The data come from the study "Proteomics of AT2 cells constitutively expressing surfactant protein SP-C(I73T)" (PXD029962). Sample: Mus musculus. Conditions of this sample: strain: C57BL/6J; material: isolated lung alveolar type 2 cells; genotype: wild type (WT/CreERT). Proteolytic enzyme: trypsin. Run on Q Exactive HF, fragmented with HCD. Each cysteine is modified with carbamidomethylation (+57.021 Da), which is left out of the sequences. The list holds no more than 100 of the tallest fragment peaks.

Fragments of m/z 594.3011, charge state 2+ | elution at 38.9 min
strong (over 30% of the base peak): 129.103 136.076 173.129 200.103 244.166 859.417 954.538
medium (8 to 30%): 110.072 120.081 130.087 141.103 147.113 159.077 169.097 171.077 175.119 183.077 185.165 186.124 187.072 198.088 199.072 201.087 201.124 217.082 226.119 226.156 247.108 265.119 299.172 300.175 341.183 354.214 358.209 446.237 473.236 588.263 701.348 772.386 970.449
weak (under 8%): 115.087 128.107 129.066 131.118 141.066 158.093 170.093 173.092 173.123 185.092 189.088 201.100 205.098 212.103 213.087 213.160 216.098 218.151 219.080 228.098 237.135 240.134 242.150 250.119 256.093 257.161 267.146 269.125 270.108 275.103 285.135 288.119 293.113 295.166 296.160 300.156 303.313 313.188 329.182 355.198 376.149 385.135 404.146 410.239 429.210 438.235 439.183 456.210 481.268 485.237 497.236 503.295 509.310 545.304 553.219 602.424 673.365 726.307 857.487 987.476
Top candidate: SLQSALDDNPK
Confidence: firm
Lower-ranked matches: none close
Modified residues: none
Theoretical neutral mass: 1186.5830 Da
Intensity explained: 37%
Bonds covered: 9 of 10
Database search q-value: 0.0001
Protein: Serine/threonine-protein kinase VRK3 (Vrk3, Q8K3G5)
Precursor neutral mass: 1186.588 Da
Residues whose order the peaks leave open: S1-L2
Peak annotations:
147.113,y1
244.166,y2
358.209,y3
473.236,y4
588.263,y5
701.348,y6
772.386,y7
859.417,y8
987.476,y9
201.124,b2
329.182,b3
129.103,y1-H2O
130.087,y1-NH3
226.156,y2-H2O
341.183,y3-NH3
456.210,y4-NH3
970.449,y9-NH3
485.237,y9-H2O 2+
173.129,a2
300.156,int ALD